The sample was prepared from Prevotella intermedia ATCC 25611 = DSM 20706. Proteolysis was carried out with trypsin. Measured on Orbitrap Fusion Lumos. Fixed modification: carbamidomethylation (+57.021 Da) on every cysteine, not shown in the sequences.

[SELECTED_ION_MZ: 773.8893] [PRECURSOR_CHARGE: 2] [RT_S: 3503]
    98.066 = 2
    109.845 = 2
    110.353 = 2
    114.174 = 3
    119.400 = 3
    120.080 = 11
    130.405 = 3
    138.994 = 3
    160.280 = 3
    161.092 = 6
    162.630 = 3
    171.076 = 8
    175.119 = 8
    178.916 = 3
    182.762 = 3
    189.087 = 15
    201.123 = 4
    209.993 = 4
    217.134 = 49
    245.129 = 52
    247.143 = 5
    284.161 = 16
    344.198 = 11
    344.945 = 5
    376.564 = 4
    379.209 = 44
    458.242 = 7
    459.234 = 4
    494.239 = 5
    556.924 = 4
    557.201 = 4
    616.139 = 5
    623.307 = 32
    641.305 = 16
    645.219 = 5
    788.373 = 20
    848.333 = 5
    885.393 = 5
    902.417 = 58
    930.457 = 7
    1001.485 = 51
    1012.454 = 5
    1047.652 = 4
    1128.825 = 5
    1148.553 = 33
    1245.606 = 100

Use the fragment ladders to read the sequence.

For the precursor at m/z 773.8893 in charge state 2+, the neutral mass is 1545.764 Da.

With water plus a proton (19.018) as the starting point, the y ladder from the C-terminus reads:
y1 175.119: +156.101 = R
y3 379.209: +204.090 = perhaps F + G (order unknown)
y4 494.239: +115.030 = D
y5 641.305: +147.066 = F
y6 788.373: +147.068 = F
y7 902.417: +114.044 = N
y8 1001.485: +99.068 = V
y9 1148.553: +147.068 = F
y10 1245.606: +97.053 = P
Step from the final y ion to the whole peptide (MH+): 301.17 = residues not identified by this step

From these steps alone: [301.17 Da]PFVNFFD[204.090 Da]R.

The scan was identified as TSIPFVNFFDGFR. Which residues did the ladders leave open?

- TSI: calculated 301.164, observed 301.17
- GF: calculated 204.090, observed 204.090
Calculated mass 1545.762 Da; observed 1545.764 Da.

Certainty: 99%
Peak identities: y1 +R (175.12) | y3 +GF (379.21) | y4 +D (494.24) | y5 +F (641.31) | y6 +F (788.37) | y7 +N (902.42) | y8 +V (1001.49) | y9 +F (1148.55) | y10 +P (1245.61) | y10^2+ (623.31) | b2 +TS (189.09) | y7-NH3 (885.39) | b2-H2O (171.08) | b3-H2O (284.16) | a2 (161.09) | int SI (201.12) | int PF-CO (217.13) | int PF (245.13) | int FV (247.14) | int PFV (344.20) | int PFVN (458.24) | Imm-F (120.08)